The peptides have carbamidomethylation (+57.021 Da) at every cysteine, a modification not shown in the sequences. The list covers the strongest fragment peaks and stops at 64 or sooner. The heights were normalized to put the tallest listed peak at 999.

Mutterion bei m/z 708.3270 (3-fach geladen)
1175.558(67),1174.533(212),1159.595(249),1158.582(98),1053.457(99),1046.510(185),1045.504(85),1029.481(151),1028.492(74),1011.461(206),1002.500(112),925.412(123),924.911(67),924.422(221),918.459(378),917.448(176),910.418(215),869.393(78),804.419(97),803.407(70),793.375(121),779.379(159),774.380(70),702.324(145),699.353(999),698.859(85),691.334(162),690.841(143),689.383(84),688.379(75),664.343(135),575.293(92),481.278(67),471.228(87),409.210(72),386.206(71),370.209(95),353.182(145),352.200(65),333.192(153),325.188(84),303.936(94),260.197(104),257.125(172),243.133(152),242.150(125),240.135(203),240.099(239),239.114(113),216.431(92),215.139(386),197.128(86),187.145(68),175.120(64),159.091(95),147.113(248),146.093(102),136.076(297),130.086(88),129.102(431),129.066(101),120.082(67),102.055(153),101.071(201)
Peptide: EKQLQDAEQEMEEMKEK
Probability: 0.90
Molecular formula: C86H143N23O35S2
Calculated monoisotopic mass: 2121.9558 Da
Precursor error: +1.6 ppm
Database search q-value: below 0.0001
From protein: Golgb1 protein (Golgb1, B2RWW2)
Organism: Mus musculus
Assigned peaks:
101.071 → imm(Q)
102.055 → a1
129.102 → y1-H2O
130.086 → y1-NH3
147.113 → y1
240.135 → b2-H2O
386.206 → b3
481.278 → b4-H2O
664.343 → y5
702.324 → prec-H2O^3+
793.375 → y6
869.393 → y14^2+
924.422 → y7
924.911 → y15-NH3^2+
925.412 → b8-NH3
1053.457 → y8
Looks chimeric with: QQIQNDLNQWK (2+, m/z 707.86): b2 257.125, y2 333.192, b3 370.209, y4 575.293, y5 688.379, y6 803.407, y7 917.448

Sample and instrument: Taxon: Mus musculus. Recorded for this sample: genotype: wild type; health: healthy. Digestion of the proteins employed trypsin. Peptides were fragmented with HCD and the spectra were recorded on Q Exactive HF-X.